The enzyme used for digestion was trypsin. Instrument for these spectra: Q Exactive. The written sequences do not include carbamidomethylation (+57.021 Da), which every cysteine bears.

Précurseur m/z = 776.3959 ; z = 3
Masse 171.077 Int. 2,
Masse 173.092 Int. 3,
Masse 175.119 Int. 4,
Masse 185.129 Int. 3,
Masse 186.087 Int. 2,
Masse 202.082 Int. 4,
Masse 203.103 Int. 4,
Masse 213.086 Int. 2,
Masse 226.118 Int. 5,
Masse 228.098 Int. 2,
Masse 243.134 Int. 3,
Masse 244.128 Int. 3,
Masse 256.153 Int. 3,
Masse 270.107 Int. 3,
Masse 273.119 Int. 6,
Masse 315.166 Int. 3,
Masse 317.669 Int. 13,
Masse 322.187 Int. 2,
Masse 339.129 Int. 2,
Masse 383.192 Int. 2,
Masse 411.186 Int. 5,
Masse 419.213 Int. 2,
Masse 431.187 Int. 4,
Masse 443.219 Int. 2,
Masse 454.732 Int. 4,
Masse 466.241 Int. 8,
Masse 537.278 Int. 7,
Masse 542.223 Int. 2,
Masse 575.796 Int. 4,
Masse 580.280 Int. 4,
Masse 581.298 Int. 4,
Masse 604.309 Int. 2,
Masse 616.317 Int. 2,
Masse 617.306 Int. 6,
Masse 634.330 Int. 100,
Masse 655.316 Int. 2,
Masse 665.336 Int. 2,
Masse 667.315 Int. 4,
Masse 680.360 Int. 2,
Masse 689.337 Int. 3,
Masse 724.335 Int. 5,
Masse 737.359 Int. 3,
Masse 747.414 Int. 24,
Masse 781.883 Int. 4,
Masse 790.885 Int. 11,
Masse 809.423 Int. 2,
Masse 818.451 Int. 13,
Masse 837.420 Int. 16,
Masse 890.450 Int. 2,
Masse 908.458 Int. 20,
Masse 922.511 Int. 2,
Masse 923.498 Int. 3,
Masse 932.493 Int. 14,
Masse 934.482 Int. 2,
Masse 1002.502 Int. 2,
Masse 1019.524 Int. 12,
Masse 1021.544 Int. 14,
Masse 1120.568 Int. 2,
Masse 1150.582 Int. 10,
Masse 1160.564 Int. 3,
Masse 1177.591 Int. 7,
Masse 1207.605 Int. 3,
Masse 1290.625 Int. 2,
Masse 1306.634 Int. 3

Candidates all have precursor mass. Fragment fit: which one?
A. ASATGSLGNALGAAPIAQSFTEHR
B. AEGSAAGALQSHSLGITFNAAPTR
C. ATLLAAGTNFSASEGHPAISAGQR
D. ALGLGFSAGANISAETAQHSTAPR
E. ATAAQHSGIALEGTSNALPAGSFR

E, that is, ATAAQHSGIALEGTSNALPAGSFR. Match counts for b and y ions: 2 for A, 2 for B, 2 for C, 2 for D and 30 for E.

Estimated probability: 0.99
Annotation:
| m/z | ion |
|---|---|
| 173.092 | b(2) |
| 175.119 | y(1) |
| 185.129 | int(IA) |
| 186.087 | int(NA) |
| 202.082 | int(SN) |
| 226.118 | b(3)-H2O |
| 243.134 | int(LE) |
| 244.128 | b(3) |
| 273.119 | int(SNA) |
| 315.166 | b(4) |
| 317.669 | y(6)²⁺ |
| 322.187 | y(2) |
| 419.213 | b(9)²⁺ |
| 443.219 | b(5) |
| 454.732 | b(10)²⁺ |
| 466.241 | y(4) |
| 537.278 | y(5) |
| 575.796 | b(12)²⁺ |
| 580.280 | b(6) |
| 604.309 | b(13)²⁺ |
| 616.317 | y(6)-H2O |
| 617.306 | y(6)-NH3 |
| 634.330 | y(6) |
| 667.315 | b(7) |
| 689.337 | b(15)-H2O²⁺ |
| 724.335 | b(8) |
| 747.414 | y(7) |
| 781.883 | b(17)-H2O²⁺ |
| 790.885 | b(17)²⁺ |
| 809.423 | a(9) |
| 818.451 | y(8) |
| 837.420 | b(9) |
| 890.450 | b(10)-H2O |
| 908.458 | b(10) |
| 932.493 | y(9) |
| 1002.502 | y(10)-NH3 |
| 1019.524 | y(10) |
| 1021.544 | b(11) |
| 1120.568 | y(11) |
| 1150.582 | b(12) |
| 1160.564 | y(12)-NH3 |
| 1177.591 | y(12) |
| 1207.605 | b(13) |
| 1306.634 | y(13) |